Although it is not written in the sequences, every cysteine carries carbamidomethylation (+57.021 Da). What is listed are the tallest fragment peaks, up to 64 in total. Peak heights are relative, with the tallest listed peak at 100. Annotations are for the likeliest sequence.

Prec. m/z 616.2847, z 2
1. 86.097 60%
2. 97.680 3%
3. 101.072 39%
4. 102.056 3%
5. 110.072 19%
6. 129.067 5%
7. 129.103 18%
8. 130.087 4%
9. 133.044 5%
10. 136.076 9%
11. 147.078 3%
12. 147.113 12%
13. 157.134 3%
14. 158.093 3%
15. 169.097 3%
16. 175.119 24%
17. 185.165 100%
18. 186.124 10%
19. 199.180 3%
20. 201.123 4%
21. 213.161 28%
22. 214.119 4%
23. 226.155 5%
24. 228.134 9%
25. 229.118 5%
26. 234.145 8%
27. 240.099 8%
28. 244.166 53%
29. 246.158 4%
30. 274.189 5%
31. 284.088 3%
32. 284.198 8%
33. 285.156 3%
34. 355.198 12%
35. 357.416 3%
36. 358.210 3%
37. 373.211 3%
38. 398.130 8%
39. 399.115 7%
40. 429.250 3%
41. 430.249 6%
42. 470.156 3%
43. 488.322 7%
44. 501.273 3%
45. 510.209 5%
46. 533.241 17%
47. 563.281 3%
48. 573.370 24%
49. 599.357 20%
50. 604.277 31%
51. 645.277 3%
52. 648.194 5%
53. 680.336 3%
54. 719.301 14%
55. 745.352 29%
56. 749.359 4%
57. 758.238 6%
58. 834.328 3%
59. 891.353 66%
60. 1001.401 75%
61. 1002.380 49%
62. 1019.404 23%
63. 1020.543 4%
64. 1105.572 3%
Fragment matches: 147.11 is y1 +K; 244.17 is y2 +P; 373.21 is y3 +E; 533.24 is y4 +C; 604.28 is y5 +A; 719.30 is y6 +D; 834.33 is y7 +D; 891.35 is y8 +G; 1019.40 is y9 +Q; 510.21 is y9 2+; 213.16 is b2 +LV; 129.10 is y1-H2O; 130.09 is y1-NH3; 226.16 is y2-H2O; 355.20 is y3-H2O; 1001.40 is y9-H2O; 1002.38 is y9-NH3; 185.17 is a2; 228.13 is internal VQ; 285.16 is internal VQG; 86.10 is L/I immonium; 101.07 is Q immonium; 102.06 is E immonium; 133.04 is C(cam) immonium
Candidate: LVQGDDACEPK (0.99)
Modified residues: only the fixed ones
Monoisotopic mass: 1230.5551 Da
Mass error: -0.2 ppm
Explained intensity: 69%
Bond coverage: 9 of 10
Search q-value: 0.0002
Measured neutral mass: 1230.555 Da
Order not shown by the fragments: L1-V2

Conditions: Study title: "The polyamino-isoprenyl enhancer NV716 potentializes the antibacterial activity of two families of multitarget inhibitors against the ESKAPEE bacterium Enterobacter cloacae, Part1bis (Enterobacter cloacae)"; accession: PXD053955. The sample under study is from Enterobacter cloacae. Conditions of this sample: strain: ATCC 23355; material: cell lysate; extract: streptavidin enrichment of click-labelled proteins. Protein digestion was performed with trypsin. Analysis was carried out on Q Exactive Plus. These are deconvoluted peaks, so an ion of higher charge, the precursor included, can appear at its 1+ m/z.